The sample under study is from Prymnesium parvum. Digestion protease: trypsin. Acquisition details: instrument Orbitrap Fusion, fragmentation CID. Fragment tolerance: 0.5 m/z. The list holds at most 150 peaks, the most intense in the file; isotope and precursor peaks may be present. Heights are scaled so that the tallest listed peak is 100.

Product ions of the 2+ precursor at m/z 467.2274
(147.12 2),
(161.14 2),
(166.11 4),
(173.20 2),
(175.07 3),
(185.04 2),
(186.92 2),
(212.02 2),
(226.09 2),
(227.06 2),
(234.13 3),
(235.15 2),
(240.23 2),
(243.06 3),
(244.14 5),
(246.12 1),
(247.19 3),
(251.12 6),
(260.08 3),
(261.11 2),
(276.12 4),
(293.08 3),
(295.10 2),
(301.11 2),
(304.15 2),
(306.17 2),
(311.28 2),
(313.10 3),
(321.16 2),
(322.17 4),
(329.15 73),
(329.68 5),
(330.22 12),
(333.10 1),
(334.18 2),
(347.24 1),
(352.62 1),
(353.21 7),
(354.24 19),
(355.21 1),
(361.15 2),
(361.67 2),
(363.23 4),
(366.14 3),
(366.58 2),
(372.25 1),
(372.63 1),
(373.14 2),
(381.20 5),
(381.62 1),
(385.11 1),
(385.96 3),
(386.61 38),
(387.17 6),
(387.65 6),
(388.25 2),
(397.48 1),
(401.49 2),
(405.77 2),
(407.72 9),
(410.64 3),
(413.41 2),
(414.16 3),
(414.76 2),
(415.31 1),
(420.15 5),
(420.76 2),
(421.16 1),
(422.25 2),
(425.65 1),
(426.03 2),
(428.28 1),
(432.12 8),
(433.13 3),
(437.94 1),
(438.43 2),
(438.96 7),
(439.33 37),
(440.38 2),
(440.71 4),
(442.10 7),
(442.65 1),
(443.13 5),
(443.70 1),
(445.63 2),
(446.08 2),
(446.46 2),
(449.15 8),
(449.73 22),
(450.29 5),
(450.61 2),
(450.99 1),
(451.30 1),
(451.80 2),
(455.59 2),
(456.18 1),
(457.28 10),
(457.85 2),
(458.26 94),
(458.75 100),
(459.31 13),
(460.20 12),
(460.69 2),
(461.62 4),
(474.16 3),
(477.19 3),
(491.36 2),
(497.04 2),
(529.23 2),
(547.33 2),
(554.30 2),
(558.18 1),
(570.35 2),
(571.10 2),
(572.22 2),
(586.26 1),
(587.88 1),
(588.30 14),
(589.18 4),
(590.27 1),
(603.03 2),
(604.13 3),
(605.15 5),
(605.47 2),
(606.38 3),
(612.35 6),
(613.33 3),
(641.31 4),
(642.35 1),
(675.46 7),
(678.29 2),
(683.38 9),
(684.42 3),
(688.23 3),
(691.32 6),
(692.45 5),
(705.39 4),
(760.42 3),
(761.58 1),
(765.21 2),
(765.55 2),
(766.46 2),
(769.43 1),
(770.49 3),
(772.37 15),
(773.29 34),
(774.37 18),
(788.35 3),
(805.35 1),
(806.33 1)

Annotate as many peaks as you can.
175.07 y1; 329.15 y3; 457.28 y4; 691.32 y6; 243.06 b2; 477.19 b4; 226.09 b2-NH3; 313.10 b3-NH3; 588.30 b5-NH3; 458.26 parent-H2O^2; 589.18 b5-NH3 isotope

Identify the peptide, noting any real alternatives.
QNSFQPGR
Est. probability: 95%
Not ruled out: none found

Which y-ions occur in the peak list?
y1, y3, y4 and y6.

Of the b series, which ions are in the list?
b2 and b4.

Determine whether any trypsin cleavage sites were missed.
None were missed.